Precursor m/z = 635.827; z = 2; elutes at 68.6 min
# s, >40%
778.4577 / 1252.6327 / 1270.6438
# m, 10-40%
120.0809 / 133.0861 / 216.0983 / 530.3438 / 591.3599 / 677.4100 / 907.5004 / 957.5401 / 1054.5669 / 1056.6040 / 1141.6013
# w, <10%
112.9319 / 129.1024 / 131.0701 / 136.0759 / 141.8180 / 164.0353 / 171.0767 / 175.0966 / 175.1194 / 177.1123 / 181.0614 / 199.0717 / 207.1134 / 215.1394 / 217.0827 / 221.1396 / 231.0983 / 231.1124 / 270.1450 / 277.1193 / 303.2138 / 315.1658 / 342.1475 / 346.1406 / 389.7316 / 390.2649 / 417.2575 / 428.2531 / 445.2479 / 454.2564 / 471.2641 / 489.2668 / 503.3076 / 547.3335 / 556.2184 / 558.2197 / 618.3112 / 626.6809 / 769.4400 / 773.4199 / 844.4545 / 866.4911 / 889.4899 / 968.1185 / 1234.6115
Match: ESFETFINKR (confidence 99%)
PTMs: none
Theoretical neutral mass: 1269.6354 Da
Explained intensity: 54%
Bonds covered: 9 of 9
Source protein: Cullin-4A (CUL4A, Q13619)
Species: Homo sapiens
Precursor neutral mass: 1269.639 Da
Order taken from the database: none
Peak identities:
1270.64,parent
778.46,y6
1054.57,y8
907.50,y7
120.08,imm(F)
677.41,y5
1141.60,y9
530.34,y4
417.26,y3
346.14,b3-H2O
175.12,y1
889.49,y7-H2O
445.25,y7-H2O++
199.07,b2-H2O
389.73,y6++
454.26,y7++
303.21,y2
217.08,b2

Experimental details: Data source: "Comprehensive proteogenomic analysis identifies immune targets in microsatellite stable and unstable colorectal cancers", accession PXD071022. Origin (species): Homo sapiens. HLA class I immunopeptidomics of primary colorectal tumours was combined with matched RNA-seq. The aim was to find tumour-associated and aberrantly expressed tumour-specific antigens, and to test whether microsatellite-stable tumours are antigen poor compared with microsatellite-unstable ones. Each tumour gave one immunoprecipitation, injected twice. The sample: material: primary tumor tissue (colon); clinical group: colorectal adenocarcinoma; extract: HLA class I peptides (W6/32 immunoprecipitation). Protease treatment was omitted before the peptides were measured. Spectra from Orbitrap Ascend.